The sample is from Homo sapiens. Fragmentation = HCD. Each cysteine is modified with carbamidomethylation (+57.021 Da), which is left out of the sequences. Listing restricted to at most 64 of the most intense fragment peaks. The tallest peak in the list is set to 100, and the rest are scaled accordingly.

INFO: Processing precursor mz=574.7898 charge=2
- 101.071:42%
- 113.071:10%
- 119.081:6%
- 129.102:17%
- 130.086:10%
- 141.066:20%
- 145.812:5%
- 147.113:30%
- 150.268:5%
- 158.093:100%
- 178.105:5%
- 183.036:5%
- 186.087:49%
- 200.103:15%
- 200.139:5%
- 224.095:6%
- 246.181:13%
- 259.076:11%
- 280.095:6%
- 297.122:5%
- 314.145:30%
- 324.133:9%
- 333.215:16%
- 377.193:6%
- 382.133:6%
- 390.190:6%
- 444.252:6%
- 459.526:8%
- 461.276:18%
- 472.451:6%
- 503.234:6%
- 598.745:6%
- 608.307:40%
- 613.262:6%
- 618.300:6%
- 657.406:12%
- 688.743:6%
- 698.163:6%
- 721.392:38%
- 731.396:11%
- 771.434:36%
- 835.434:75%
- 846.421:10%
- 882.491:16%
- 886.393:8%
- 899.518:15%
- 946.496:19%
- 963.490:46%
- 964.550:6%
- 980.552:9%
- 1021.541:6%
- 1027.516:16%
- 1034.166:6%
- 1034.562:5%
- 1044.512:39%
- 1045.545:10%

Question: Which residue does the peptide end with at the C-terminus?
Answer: Residue: lysine (K).

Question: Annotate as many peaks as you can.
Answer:
* 158.09 = a2
* 835.43 = y7
* 186.09 = b2
* 963.49 = y8
* 101.07 = imm Q
* 608.31 = y5
* 721.39 = y6
* 771.43 = y7-CH4SO
* 314.15 = b3
* 147.11 = y1
* 461.28 = y4
* 129.10 = y1-H2O
* 333.22 = y3
* 200.10 = int AQ
* 246.18 = y2
* 130.09 = y1-NH3
* 297.12 = b3-NH3

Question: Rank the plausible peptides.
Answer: NAQNLM(ox)QSVK - 99%

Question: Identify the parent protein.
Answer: Vinculin (VCL, P18206), residues 1094 to 1103.

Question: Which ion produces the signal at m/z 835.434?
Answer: The peak at m/z 835.434 is assigned to y7, which represents the last 7 residues (NLMQSVK), charge 1+.

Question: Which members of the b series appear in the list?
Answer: b2 and b3.

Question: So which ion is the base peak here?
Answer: It is a2 at m/z 158.093: the first 2 residues (NA), charge 1+, minus CO.